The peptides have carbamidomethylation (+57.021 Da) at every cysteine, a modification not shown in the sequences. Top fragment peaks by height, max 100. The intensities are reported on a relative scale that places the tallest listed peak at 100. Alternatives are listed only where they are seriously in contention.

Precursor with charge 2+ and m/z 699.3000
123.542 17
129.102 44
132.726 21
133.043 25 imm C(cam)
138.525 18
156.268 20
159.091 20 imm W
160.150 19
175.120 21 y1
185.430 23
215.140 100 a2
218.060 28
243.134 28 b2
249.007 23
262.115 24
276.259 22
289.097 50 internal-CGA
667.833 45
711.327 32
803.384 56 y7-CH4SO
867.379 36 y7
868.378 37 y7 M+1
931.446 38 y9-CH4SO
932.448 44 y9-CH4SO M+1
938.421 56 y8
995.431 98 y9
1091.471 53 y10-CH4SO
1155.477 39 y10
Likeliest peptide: LECGASSM[Oxidation]QGWR [90%]
Calculated monoisotopic mass: 1396.5864 Da; Precursor error: -0.7 ppm; Share of listed intensity explained: 68%; Backbone bonds with an ion: 5 of 11; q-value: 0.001; Residues whose order the peaks leave open: L1-E2, S6-W11

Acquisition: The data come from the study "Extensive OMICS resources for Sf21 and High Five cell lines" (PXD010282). The study covers Spodoptera frugiperda and Trichoplusia ni. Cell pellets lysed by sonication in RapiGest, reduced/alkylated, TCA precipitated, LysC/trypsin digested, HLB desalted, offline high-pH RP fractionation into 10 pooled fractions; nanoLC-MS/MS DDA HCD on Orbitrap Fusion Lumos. The sample: strain: High Five; material: cells; extract: tryptic peptides, high pH reversed-phase prefractionated; method: MaxQuant Andromeda peak list, HCD FTMS. enzyme=trypsin. Processing: isotope clusters collapsed and converted to charge 1; other peaks left as measured.